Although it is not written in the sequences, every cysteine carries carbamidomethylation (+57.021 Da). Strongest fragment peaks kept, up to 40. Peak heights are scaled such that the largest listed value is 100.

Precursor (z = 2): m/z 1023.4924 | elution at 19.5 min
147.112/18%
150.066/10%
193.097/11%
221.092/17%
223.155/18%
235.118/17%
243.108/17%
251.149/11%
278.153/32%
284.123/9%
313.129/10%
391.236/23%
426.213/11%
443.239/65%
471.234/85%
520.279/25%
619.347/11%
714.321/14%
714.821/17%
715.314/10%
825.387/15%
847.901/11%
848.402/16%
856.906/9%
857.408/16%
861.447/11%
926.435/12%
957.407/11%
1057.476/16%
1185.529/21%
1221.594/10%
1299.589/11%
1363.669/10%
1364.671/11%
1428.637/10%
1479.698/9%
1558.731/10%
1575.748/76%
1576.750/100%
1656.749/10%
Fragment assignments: 147.112: y1 | 193.097: a2 | 221.092: b2 | 223.155: internal IH-CO | 235.118: internal HP | 243.108: internal QN | 251.149: internal IH | 278.153: y2 | 284.123: internal PDA | 391.236: y3 | 443.239: a4 | 471.234: b4 | 520.279: y4 | 619.347: y5 | 714.321: b13 2+ | 714.821: b13 2+ 13C | 825.387: b8 | 847.901: y15-H2O 2+ | 848.402: y15-H2O 2+ 13C | 856.906: y15 2+ | 857.408: y15 2+ 13C | 861.447: y7 | 926.435: b9 | 1057.476: b10 | 1185.529: b11 | 1221.594: y10 | 1363.669: y12 | 1364.671: y12 13C | 1558.731: y14-NH3 | 1575.748: y14 | 1576.750: y14 13C
Best candidate: GYIHPDAATMQNQVELMK (confident)
Formula: C88H140N24O28S2 | Monoisotopic mass: 2044.9710 Da | Intensity explained: 89% | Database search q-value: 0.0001 | Taxon: Thermoclostridium stercorarium | Measured neutral mass: 2044.970 Da

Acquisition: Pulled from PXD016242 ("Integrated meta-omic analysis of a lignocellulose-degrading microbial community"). Recorded for this sample: organism: SEM1b microbial consortium (Ruminiclostridium thermocellum, Coprothermobacter proteolyticus, Methanothermobacter thermautotrophicus and others); material: cells from culture; medium: spruce cellulose medium; time: 18 h. Cleavage enzyme: trypsin. Instrument and fragmentation method: Q Exactive, HCD.